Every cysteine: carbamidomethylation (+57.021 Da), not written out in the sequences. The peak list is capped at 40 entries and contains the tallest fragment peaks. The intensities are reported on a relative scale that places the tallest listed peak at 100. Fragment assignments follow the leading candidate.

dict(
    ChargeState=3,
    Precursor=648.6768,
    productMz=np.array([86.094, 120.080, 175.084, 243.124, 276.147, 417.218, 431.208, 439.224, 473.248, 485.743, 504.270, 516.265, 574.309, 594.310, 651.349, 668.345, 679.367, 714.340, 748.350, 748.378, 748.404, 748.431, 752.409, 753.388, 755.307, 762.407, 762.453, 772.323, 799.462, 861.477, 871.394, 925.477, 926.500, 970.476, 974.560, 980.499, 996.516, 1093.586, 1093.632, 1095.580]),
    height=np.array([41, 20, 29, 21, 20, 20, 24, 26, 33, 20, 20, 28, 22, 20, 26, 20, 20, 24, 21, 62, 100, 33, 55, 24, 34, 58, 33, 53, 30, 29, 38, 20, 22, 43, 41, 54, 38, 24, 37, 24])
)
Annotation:
y4: 504.270
y6 +PF: 748.378
y7 +I: 861.477
y8 +L: 974.560
b6: 772.323
b7 +V: 871.394
b8 +V: 970.476
b6-NH3: 755.307
imm L/I: 86.094
imm F: 120.080
Top hit: QQEWEAVVLIPFIDEK (very likely, 90%)
Chemical formula: C91H138N20O27; Precursor error: +2.3 ppm; Taxon: Homo sapiens; Neutral mass: 1943.009 Da

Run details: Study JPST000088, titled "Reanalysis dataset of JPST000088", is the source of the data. The sample was obtained from Homo sapiens. The peptides result from digestion with trypsin. Analysis was carried out on TripleTOF 5600.